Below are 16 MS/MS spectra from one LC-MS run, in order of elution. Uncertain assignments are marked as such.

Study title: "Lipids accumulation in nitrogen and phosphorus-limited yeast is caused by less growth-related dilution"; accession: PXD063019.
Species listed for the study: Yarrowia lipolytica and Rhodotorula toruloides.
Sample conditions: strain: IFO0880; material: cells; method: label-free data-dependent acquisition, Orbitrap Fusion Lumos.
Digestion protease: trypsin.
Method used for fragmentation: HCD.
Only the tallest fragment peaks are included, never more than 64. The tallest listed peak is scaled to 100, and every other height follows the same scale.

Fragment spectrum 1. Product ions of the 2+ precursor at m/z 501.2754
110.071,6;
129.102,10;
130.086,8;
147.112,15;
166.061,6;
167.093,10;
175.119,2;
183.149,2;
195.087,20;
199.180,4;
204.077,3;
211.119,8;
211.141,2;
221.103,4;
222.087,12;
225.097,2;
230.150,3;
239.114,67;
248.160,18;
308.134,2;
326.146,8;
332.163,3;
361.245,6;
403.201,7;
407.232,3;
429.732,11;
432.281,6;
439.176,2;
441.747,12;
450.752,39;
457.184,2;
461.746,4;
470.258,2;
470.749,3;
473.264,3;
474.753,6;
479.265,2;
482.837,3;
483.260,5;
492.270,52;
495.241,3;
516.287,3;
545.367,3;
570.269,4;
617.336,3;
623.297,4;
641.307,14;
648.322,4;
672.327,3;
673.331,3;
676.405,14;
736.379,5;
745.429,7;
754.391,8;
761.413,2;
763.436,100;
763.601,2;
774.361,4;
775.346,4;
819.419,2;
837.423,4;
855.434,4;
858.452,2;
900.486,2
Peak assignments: 147.112 y1 | 248.160 y2 | 361.245 y3 | 432.281 y4 | 545.367 y5 | 676.405 y6 | 763.436 y7 | 450.752 y8²⁺ | 239.114 b2 | 326.146 b3 | 457.184 b4 | 570.269 b5 | 641.307 b6 | 754.391 b7 | 855.434 b8 | 129.102 y1-H2O | 130.086 y1-NH3 | 230.150 y2-H2O | 745.429 y7-H2O | 441.747 y8-H2O²⁺ | 221.103 b2-H2O | 308.134 b3-H2O | 439.176 b4-H2O | 623.297 b6-H2O | 736.379 b7-H2O | 837.423 b8-H2O | 211.119 a2 | 492.270 precursor-H2O²⁺ | 225.097 int. HS | 332.163 int. SML | 403.201 int. SMLA | 110.071 H immonium
Possible sequences: {"THSMLALTK": "confident, 99%"}
Explained intensity: 76%; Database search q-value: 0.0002

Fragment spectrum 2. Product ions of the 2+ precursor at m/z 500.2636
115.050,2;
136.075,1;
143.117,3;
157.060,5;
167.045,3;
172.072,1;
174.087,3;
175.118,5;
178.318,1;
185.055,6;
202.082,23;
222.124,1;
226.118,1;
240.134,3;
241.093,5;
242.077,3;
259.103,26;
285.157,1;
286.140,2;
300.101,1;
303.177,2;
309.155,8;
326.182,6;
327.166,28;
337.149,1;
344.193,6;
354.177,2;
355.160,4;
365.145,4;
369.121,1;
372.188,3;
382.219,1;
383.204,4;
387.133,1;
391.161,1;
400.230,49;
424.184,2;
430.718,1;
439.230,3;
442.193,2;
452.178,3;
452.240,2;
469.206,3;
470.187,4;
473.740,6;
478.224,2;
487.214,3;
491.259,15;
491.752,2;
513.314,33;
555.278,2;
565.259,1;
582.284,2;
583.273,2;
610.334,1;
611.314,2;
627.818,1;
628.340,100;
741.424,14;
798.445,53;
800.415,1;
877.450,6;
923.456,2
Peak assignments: 175.118 y1 | 303.177 y2 | 400.230 y3 | 513.314 y4 | 628.340 y5 | 741.424 y6 | 798.445 y7 | 202.082 b2 | 259.103 b3 | 372.188 b4 | 487.214 b5 | 382.219 y3-H2O | 383.204 y3-NH3 | 610.334 y5-H2O | 611.314 y5-NH3 | 185.055 b2-NH3 | 241.093 b3-H2O | 242.077 b3-NH3 | 354.177 b4-H2O | 355.160 b4-NH3 | 469.206 b5-H2O | 470.187 b5-NH3 | 582.284 b6-H2O | 583.273 b6-NH3 | 174.087 a2 | 344.193 a4 | 491.259 precursor-H2O²⁺ | 491.752 precursor-NH3²⁺ | 172.072 int. NG | 226.118 int. PQ | 285.157 int. NGI | 286.140 int. GID
Possible sequences: {"SNGIDLPQR": "confident, 99%"}
Explained intensity: 78%; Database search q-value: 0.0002

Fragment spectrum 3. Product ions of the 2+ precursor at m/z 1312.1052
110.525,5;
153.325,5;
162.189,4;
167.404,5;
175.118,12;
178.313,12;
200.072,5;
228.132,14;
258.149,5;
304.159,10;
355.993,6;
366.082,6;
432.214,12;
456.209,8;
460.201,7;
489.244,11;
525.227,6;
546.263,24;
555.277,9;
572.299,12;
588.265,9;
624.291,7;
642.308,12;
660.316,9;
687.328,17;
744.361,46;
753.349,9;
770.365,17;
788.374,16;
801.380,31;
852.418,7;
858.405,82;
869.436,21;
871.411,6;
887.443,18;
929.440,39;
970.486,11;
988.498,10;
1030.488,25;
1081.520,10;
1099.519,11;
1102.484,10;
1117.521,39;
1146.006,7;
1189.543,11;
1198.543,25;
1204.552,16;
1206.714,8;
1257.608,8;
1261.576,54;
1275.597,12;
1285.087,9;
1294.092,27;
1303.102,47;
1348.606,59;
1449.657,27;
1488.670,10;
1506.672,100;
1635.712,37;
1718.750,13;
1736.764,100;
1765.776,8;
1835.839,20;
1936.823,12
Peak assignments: 175.118 y1 | 304.159 y2 | 432.214 y4 | 489.244 y5 | 546.263 y6 | 744.361 y8 | 801.380 y9 | 858.405 y10 | 929.440 y11 | 1030.488 y12 | 1204.552 y14 | 1261.576 y15 | 1348.606 y16 | 1449.657 y17 | 1635.712 y19 | 1736.764 y20 | 1835.839 y21 | 1198.543 y27²⁺ | 228.132 b2 | 572.299 b6 | 687.328 b7 | 788.374 b8 | 887.443 b9 | 988.498 b10 | 1117.521 b11 | 1275.597 b13 | 1506.672 b16 | 1765.776 b19 | 1718.750 y20-H2O | 1146.006 y26-H2O²⁺ | 1189.543 y27-H2O²⁺ | 555.277 b6-NH3 | 770.365 b8-H2O | 869.436 b9-H2O | 970.486 b10-H2O | 1099.519 b11-H2O | 1257.608 b13-H2O | 1488.670 b16-H2O | 1303.102 precursor-H2O²⁺
Possible sequences: {"VQSSGLDTVTEGTSGSSTAGGPTGGGAER": "confident, 99%"}
Explained intensity: 83%; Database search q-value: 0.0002

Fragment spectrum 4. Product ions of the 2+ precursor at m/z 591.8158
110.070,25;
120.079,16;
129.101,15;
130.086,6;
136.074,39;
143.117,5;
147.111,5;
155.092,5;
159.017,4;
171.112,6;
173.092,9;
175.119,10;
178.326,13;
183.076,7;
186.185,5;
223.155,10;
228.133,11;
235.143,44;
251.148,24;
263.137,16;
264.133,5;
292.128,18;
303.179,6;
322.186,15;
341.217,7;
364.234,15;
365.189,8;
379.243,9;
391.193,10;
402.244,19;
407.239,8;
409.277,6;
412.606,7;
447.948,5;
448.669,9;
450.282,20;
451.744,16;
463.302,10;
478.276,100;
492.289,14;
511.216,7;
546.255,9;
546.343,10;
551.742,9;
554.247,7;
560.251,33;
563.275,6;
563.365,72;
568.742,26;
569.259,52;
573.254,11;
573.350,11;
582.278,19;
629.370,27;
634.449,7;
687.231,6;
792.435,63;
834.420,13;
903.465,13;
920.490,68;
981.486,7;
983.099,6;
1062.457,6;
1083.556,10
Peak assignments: 175.119 y1 | 303.179 y2 | 402.244 y3 | 629.370 y5 | 792.435 y6 | 920.490 y7 | 1083.556 y8 | 263.137 b2 | 391.193 b3 | 903.465 y7-NH3 | 235.143 a2 | 341.217 int. IVQ | 136.074 Y immonium
Possible sequences: {"VYQYNIVQR": "confident, 99%"}
Explained intensity: 31%; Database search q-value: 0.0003

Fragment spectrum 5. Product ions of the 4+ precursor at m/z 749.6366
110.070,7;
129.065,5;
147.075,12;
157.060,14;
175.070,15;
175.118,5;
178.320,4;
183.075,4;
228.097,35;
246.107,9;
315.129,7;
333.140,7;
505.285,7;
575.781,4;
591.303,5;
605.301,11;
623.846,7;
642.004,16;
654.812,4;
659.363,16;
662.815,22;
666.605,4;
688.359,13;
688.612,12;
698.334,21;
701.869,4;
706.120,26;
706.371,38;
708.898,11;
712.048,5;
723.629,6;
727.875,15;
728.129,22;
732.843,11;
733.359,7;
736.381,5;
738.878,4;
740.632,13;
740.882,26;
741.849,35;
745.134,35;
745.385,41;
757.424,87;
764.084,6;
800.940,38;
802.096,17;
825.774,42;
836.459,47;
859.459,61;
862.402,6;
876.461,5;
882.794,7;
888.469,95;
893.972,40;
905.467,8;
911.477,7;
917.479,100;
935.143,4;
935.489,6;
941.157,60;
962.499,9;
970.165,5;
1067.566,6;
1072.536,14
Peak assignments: 175.118 y1 | 623.846 y12²⁺ | 659.363 y13²⁺ | 708.898 y14²⁺ | 757.424 y15²⁺ | 505.285 y15³⁺ | 800.940 y16²⁺ | 836.459 y17²⁺ | 893.972 y18²⁺ | 962.499 y19²⁺ | 642.004 y19³⁺ | 1067.566 y21²⁺ | 712.048 y21³⁺ | 764.084 y22³⁺ | 802.096 y23³⁺ | 825.774 y24³⁺ | 859.459 y25³⁺ | 888.469 y26³⁺ | 917.479 y27³⁺ | 688.359 y27⁴⁺ | 706.120 y28⁴⁺ | 970.165 y29³⁺ | 727.875 y29⁴⁺ | 175.070 b2 | 246.107 b3 | 333.140 b4 | 862.402 b9 | 1072.536 b11 | 605.301 b12²⁺ | 662.815 b13²⁺ | 698.334 b14²⁺ | 741.849 b15²⁺ | 157.060 b2-H2O | 228.097 b3-H2O | 315.129 b4-H2O | 732.843 b15-H2O²⁺ | 147.075 a2 | 745.134 precursor-H2O⁴⁺ | 745.385 precursor-NH3⁴⁺ | 129.065 int. GA | 110.070 H immonium | 688.612 y27⁴⁺ M+1 | 706.371 y28⁴⁺ M+1 | 728.129 y29⁴⁺ M+1
Possible sequences: {"SSASSTANRPIHDASPVASSSGAAQTILRR": "confident, 99%"}
Explained intensity: 85%; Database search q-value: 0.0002

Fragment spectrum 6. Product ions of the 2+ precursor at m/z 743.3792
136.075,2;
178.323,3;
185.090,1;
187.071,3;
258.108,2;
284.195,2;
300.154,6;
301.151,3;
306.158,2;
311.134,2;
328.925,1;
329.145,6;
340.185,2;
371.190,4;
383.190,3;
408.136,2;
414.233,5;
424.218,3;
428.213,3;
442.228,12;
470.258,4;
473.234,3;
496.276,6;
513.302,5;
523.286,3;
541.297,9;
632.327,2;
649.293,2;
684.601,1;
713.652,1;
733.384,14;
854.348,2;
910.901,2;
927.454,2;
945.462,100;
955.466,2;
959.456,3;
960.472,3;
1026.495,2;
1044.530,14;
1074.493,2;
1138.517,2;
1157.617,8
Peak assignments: 733.384 y7 | 945.462 y9 | 473.234 y9²⁺ | 1044.530 y10 | 1157.617 y11 | 329.145 b4 | 442.228 b5 | 541.297 b6 | 927.454 y9-H2O | 311.134 b4-H2O | 424.218 b5-H2O | 523.286 b6-H2O | 301.151 a4 | 414.233 a5 | 513.302 a6 | 187.071 int. GE | 258.108 int. AGE | 300.154 int. GEL | 371.190 int. AGEL
Possible sequences: {"AAGELVPDTPTSTAR": "fairly confident, 90%"}
Explained intensity: 79%; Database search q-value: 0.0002

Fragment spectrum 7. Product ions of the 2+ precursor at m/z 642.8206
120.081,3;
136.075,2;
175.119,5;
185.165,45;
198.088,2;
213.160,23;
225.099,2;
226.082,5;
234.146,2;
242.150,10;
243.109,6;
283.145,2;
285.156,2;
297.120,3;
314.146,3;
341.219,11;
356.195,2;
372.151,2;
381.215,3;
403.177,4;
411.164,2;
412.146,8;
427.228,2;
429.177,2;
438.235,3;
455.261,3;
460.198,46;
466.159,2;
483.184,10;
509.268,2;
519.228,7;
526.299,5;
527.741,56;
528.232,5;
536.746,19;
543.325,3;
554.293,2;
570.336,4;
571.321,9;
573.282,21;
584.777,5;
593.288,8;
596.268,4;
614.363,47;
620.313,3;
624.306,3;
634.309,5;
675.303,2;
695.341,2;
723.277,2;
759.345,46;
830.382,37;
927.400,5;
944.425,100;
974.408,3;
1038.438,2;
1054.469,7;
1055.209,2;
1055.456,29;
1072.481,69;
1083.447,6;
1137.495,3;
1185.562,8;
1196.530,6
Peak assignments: 175.119 y1 | 403.177 y2 | 460.198 y3 | 573.282 y4 | 759.345 y6 | 830.382 y7 | 944.425 y8 | 1072.481 y9 | 536.746 y9²⁺ | 1185.562 y10 | 593.288 y10²⁺ | 213.160 b2 | 341.219 b3 | 455.261 b4 | 526.299 b5 | 314.146 y5-NH3²⁺ | 927.400 y8-NH3 | 1054.469 y9-H2O | 1055.456 y9-NH3 | 527.741 y9-H2O²⁺ | 528.232 y9-NH3²⁺ | 584.777 y10-NH3²⁺ | 438.235 b4-NH3 | 509.268 b5-NH3 | 695.341 b7-NH3 | 185.165 a2 | 634.309 precursor-NH3²⁺ | 242.150 int. LQ | 243.109 int. QN | 356.195 int. LQN | 372.151 int. NADA | 427.228 int. LQNA
Possible sequences: {"VLQNADAIGC(nem)R": "confident, 99%"}
Explained intensity: 79%; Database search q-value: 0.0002

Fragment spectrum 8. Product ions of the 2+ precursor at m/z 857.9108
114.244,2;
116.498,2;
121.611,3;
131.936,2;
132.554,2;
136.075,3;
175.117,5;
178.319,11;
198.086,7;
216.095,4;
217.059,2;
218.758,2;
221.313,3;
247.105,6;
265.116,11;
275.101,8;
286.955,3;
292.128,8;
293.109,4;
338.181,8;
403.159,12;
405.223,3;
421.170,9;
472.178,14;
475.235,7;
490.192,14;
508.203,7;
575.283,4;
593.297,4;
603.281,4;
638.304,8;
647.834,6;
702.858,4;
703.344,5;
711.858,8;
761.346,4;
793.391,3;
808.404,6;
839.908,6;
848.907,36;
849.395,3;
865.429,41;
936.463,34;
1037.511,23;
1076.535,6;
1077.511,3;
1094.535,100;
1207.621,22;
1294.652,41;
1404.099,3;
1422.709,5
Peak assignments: 175.117 y1 | 338.181 y2 | 475.235 y3 | 638.304 y4 | 808.404 y6 | 865.429 y7 | 936.463 y8 | 1037.511 y9 | 1094.535 y10 | 1207.621 y11 | 1294.652 y12 | 647.834 y12²⁺ | 1422.709 y13 | 711.858 y13²⁺ | 793.391 y14²⁺ | 293.109 b2 | 421.170 b3 | 508.203 b4 | 1077.511 b11 | 1076.535 y10-H2O | 702.858 y13-H2O²⁺ | 703.344 y13-NH3²⁺ | 275.101 b2-H2O | 403.159 b3-H2O | 490.192 b4-H2O | 603.281 b5-H2O | 761.346 b7-H2O | 265.116 a2 | 848.907 precursor-H2O²⁺ | 849.395 precursor-NH3²⁺ | 198.086 int. QS-H2O | 216.095 int. QS | 292.128 int. YQ | 136.075 Y immonium
Possible sequences: {"EYQSLGTAGGLYHYR": "confident, 99%"}
Explained intensity: 87%; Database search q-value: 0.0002

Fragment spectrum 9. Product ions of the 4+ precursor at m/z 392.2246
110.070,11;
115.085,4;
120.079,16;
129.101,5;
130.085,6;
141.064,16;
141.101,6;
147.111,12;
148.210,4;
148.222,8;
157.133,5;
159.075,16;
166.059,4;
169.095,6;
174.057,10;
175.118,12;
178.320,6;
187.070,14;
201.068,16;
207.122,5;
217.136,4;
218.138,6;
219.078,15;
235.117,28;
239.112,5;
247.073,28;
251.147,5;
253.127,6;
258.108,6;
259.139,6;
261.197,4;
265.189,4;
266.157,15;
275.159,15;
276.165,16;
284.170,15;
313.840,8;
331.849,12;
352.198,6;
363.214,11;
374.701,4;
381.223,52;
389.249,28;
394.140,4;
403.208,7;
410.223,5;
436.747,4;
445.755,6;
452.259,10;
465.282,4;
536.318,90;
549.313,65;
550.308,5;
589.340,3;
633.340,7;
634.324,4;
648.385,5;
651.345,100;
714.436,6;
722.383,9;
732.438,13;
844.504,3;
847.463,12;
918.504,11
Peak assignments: 147.111 y1 | 284.170 y2 | 381.223 y3 | 452.259 y4 | 549.313 y5 | 275.159 y5²⁺ | 648.385 y6 | 844.504 y8 | 187.070 b2 | 258.108 b3 | 722.383 b7 | 410.223 b8²⁺ | 918.504 b9 | 129.101 y1-H2O | 130.085 y1-NH3 | 363.214 y3-H2O | 589.340 y11-H2O²⁺ | 159.075 a2 | 352.198 int. LHT | 403.208 int. PAPH | 465.282 int. LLHT | 110.070 H immonium
Possible sequences: {"ADALLHTPVVPAPHK": "confident, 99%"}
Explained intensity: 34%; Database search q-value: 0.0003

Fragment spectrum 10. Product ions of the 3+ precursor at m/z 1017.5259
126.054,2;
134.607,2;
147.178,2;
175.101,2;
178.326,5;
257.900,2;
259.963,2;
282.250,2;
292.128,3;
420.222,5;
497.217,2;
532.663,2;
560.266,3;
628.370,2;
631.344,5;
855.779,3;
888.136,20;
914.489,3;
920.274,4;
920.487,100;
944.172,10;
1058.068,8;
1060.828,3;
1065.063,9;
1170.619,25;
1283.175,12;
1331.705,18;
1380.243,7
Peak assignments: 631.344 y6 | 1058.068 y20²⁺ | 1170.619 y22²⁺ | 1283.175 y24²⁺ | 1331.705 y25²⁺ | 1380.243 y26²⁺ | 920.487 y26³⁺ | 944.172 y27³⁺ | 292.128 b3 | 420.222 int. PPPQ
Possible sequences: {"GYAPPPQPQPLGTQQRPTGTLYAPSTAQK": "tentative, 60%"}

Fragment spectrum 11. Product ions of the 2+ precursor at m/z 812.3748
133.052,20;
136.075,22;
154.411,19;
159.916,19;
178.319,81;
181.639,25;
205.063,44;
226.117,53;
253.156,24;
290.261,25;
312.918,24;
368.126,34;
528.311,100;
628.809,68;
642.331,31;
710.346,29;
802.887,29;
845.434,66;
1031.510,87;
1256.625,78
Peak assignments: 528.311 y5 | 845.434 y8 | 1031.510 y9 | 1256.625 y11 | 628.809 y11²⁺ | 710.346 y12²⁺ | 205.063 b2 | 368.126 b3 | 226.117 int. PQ | 136.075 Y immonium
Possible sequences: {"GM(ox)YPQWTTDPVNAK": "fairly confident, 90%"}
Explained intensity: 66%; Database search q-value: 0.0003

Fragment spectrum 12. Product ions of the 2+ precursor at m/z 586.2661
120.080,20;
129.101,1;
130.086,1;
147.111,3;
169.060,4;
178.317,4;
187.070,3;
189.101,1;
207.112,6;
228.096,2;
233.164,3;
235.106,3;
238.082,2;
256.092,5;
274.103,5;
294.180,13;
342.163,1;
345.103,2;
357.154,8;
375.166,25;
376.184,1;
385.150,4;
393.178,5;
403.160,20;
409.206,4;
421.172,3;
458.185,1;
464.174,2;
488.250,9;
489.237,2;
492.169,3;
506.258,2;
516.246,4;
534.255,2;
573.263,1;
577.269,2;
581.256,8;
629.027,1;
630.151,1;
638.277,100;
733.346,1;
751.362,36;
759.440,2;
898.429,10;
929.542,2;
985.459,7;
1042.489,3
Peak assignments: 147.111 y1 | 294.180 y2 | 409.206 y3 | 581.256 y5 | 638.277 y6 | 751.362 y7 | 376.184 y7²⁺ | 898.429 y8 | 985.459 y9 | 1042.489 y10 | 187.070 b2 | 274.103 b3 | 421.172 b4 | 534.255 b5 | 129.101 y1-H2O | 130.086 y1-NH3 | 733.346 y7-H2O | 169.060 b2-H2O | 256.092 b3-H2O | 403.160 b4-H2O | 516.246 b5-H2O | 573.263 b6-H2O | 393.178 a4 | 506.258 a5 | 207.112 int. SF-CO | 235.106 int. SF | 345.103 int. GGDD | 120.080 F immonium
Possible sequences: {"EGSFIGGDDFK": "confident, 99%"}
Explained intensity: 79%; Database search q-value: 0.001

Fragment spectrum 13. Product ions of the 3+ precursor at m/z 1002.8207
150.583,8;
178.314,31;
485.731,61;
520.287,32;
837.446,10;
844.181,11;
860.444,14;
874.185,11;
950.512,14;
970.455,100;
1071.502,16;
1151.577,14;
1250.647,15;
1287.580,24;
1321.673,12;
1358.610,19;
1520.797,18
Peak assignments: 970.455 y9 | 485.731 y9²⁺ | 1071.502 y10 | 1287.580 y12 | 1358.610 y13 | 520.287 b4 | 950.512 b8 | 1151.577 b11 | 1250.647 b12 | 1321.673 b13 | 1520.797 b15 | 860.444 b17²⁺
Possible sequences: {"RSYLPGYLSGGVAAQQAESTPPQSGAEER": "fairly confident, 90%"}
Explained intensity: 83%; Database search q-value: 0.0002

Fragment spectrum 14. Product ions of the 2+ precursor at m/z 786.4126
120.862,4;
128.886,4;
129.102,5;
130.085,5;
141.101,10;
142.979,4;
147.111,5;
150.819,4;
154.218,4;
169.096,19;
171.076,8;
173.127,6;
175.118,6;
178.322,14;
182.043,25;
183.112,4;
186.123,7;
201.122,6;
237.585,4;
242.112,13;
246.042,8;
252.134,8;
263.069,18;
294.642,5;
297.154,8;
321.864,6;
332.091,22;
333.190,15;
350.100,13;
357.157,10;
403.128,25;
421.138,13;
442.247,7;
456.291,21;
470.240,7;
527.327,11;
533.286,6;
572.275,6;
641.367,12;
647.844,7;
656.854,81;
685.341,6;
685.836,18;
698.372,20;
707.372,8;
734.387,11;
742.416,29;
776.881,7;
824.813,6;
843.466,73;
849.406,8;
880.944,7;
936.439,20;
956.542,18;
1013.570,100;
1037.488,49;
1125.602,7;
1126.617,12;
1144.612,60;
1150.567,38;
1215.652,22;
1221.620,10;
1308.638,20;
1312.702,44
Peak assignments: 175.118 y1 | 456.291 y4 | 527.327 y5 | 641.367 y6 | 742.416 y7 | 843.466 y8 | 956.542 y9 | 1013.570 y10 | 1144.612 y11 | 1215.652 y12 | 1312.702 y13 | 656.854 y13²⁺ | 707.372 y14²⁺ | 647.844 y13-H2O²⁺ | 698.372 y14-H2O²⁺ | 242.112 b3-H2O | 141.101 int. PA-CO | 169.096 int. PA | 357.157 int. PAMG | 470.240 int. PAMGL
Possible sequences: {"GTTPAMGLTTNAPLAR": "confident, 99%"}
Explained intensity: 54%; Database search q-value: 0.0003

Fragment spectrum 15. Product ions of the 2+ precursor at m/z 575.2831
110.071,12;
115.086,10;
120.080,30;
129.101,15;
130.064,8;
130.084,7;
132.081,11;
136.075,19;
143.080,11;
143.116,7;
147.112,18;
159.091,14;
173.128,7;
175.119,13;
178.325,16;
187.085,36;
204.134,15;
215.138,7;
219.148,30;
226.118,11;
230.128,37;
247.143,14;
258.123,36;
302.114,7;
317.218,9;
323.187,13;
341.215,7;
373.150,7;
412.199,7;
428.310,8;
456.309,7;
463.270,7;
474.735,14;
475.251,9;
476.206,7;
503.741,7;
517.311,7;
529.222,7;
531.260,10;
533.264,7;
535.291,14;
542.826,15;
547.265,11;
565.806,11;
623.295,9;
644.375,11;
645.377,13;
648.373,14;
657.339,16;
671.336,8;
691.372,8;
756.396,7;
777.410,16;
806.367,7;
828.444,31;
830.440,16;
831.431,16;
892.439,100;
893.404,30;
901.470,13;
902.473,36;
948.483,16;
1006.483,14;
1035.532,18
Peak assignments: 147.112 y1 | 204.134 y2 | 317.218 y3 | 535.291 y5 | 648.373 y6 | 777.410 y7 | 892.439 y8 | 258.123 b2 | 373.150 b3 | 129.101 y1-H2O | 130.084 y1-NH3 | 828.444 y8-CH4SO | 230.128 a2 | 159.091 W immonium
Possible sequences: {"AWDEIM(ox)ALGK": "confident, 99%"}
Explained intensity: 34%; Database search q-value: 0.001

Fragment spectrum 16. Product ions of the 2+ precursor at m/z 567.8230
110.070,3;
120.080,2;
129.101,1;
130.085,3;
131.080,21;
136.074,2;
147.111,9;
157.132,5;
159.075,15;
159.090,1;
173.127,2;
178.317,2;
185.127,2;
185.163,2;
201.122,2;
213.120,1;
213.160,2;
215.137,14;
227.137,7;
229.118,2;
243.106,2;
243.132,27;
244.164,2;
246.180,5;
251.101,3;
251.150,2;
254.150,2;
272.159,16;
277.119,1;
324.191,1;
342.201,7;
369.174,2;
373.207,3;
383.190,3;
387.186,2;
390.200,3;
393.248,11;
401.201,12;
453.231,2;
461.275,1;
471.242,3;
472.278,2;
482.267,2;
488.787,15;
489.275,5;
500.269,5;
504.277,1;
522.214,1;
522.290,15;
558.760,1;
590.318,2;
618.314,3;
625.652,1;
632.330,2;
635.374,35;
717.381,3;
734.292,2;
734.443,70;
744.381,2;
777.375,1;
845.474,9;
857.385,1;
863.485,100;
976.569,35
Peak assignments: 147.111 y1 | 246.180 y2 | 393.248 y3 | 522.290 y4 | 635.374 y5 | 734.443 y6 | 863.485 y7 | 976.569 y8 | 488.787 y8²⁺ | 159.075 b2 | 272.159 b3 | 401.201 b4 | 500.269 b5 | 129.101 y1-H2O | 130.085 y1-NH3 | 504.277 y4-H2O | 845.474 y7-H2O | 254.150 b3-H2O | 383.190 b4-H2O | 131.080 a2 | 244.164 a3 | 373.207 a4 | 472.278 a5 | 157.132 int. AI-CO | 185.127 int. AI | 185.163 int. VI-CO | 201.122 int. EV-CO | 213.160 int. VI | 215.137 int. IE-CO | 229.118 int. EV | 243.132 int. IE | 277.119 int. EF | 324.191 int. IEV-H2O | 342.201 int. IEV | 390.200 int. IEF | 471.242 int. EVIE | 120.080 F immonium
Possible sequences: {"SAIEVIEFVK": "confident, 99%"}
Explained intensity: 89%; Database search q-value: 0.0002